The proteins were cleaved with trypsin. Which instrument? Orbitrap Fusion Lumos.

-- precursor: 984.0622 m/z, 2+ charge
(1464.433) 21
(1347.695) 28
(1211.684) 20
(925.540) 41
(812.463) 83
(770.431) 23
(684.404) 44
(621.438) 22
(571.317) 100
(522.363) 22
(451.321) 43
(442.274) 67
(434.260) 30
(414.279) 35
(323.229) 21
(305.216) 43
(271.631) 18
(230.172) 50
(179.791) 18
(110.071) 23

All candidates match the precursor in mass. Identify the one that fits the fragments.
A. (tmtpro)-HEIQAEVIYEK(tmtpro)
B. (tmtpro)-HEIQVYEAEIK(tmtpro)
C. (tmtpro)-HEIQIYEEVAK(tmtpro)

Candidate C. Matches (b and y ions) = 5 for A, 5 for B and 7 for C.

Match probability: 0.99
Peak labels:
b2	571.317
b4	812.463
b1	442.274
b3	684.404
intact tag	305.216
y1	451.321
b5	925.540
a1	414.279
imm(H)	110.071
y2	522.363